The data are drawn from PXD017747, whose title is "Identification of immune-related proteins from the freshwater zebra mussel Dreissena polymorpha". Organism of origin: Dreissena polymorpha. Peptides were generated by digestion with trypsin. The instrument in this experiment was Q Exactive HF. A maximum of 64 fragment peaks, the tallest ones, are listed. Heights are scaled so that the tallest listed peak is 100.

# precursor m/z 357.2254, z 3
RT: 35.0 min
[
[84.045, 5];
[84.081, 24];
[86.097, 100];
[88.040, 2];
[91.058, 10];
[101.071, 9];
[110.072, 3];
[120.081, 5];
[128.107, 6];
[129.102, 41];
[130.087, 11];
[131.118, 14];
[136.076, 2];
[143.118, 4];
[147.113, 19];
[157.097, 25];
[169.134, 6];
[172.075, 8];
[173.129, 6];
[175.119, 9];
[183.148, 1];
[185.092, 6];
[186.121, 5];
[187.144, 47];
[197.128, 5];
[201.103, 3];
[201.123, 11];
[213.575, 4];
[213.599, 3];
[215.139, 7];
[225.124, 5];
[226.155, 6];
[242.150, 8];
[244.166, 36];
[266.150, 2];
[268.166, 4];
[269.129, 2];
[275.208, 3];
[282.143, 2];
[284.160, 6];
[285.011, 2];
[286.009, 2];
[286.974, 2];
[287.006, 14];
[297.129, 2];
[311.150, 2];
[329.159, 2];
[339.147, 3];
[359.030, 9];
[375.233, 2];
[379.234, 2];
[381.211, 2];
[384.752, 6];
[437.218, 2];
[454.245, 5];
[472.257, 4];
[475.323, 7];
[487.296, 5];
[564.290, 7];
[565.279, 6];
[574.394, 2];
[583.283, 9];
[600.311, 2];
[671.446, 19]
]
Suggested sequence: TLSPPVSLKK
Chance of being right: 99%
Error: +0.1 ppm | Intensity explained: 51% | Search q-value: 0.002 | Observed mass: 1068.654 Da | Order not fixed by the main ion series: T1-L2, S7-L8
What each peak is: 86.097 (imm. L/I); 187.144 (a2); 129.102 (y1-H2O); 84.081 (imm. K-NH3); 147.113 (y1); 671.446 (y6); 130.087 (y1-NH3); 475.323 (y4); 215.139 (b2); 284.160 (b3-H2O); 384.752 (y7 2+); 197.128 (b2-H2O); 275.208 (y2); 282.143 (internal SPP); 381.211 (b4-H2O); 574.394 (y5)